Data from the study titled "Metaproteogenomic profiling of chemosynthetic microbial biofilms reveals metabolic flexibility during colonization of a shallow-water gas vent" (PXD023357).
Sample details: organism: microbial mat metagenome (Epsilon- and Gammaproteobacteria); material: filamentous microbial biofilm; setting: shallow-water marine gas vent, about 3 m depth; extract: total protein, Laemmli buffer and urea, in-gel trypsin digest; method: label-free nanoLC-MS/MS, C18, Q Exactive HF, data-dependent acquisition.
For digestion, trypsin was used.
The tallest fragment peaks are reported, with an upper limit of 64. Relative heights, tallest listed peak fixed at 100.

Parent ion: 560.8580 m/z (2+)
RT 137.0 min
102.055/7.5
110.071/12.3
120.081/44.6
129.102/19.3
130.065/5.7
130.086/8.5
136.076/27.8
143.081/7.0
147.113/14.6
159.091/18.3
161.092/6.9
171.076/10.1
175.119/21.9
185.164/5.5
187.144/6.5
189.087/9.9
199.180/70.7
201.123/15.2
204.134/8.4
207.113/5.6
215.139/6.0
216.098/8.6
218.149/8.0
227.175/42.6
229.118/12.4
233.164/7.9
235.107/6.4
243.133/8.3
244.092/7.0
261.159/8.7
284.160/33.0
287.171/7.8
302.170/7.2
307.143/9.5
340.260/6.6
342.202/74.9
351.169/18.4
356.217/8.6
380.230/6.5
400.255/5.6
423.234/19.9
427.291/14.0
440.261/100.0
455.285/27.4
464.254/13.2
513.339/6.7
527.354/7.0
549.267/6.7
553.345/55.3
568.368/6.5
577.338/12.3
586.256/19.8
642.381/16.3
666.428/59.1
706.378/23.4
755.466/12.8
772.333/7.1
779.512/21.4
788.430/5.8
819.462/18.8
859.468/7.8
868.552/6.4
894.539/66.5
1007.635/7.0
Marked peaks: {"175.119": "y_1", "199.180": "a_2", "201.123": "int LD-CO", "227.175": "b_2", "229.118": "int LD", "340.260": "int ILL", "342.202": "b_3", "423.234": "y_4-NH3", "427.291": "a_4", "440.261": "y_4", "455.285": "b_4", "553.345": "y_5", "568.368": "b_5", "666.428": "y_6", "779.512": "y_7", "894.539": "y_8"}
Candidate peptides:
1. ILDILLPPAR - 99%
Molecular formula: C53H93N13O13
Calculated monoisotopic mass: 1119.7016 Da
Precursor error: -0.1 ppm
Backbone bonds with an ion: 6 of 9
Observed mass: 1119.701 Da
Order not fixed by the main ion series: P7-A9